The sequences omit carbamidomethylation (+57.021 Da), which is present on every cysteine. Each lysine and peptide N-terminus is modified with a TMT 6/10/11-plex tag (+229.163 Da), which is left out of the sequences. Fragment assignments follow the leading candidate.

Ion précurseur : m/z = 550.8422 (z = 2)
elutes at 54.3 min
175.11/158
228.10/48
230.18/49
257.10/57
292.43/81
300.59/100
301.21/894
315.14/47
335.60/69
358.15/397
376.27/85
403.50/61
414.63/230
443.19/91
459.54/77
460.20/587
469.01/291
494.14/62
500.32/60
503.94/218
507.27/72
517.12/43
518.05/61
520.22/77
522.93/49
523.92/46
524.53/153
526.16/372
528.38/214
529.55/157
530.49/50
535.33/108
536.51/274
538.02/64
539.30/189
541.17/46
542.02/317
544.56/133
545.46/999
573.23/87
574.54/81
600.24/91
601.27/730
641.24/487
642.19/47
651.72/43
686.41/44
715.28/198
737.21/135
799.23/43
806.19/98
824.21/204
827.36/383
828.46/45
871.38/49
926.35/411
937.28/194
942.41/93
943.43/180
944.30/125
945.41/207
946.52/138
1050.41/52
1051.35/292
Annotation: 175.11 y1, 460.20 y3, 573.23 y4, 686.41 y5, 528.38 b3, 641.24 b4, 827.36 b5, 926.35 b6, 257.10 y2-17, 443.19 y3-17, 500.32 a3, 542.02 prec-18^2, 642.19 b4 isotope, 828.46 b5 isotope
Peptide call: GQILWVR
Assignment confidence: very likely, 95%
Modifications: only the fixed ones; Theoretical neutral mass: 1099.6705 Da; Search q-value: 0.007; Protein match: Plasma membrane calcium-transporting ATPase 4 (Atp2b4, Q6Q477); Organism: Mus musculus; Measured neutral mass: 1099.670 Da; Order not shown by the fragments: G1-Q2

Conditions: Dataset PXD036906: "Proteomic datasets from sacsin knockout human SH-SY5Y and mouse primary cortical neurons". Origin (species): Mus musculus. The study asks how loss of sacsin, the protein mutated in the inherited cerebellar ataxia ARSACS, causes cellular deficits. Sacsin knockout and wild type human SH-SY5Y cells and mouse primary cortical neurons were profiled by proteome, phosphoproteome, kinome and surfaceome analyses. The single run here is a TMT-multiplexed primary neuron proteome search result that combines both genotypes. The protein sample was treated with trypsin for digestion. The spectra were recorded with CID fragmentation. The fragment scans are low resolution (about ±0.5 m/z).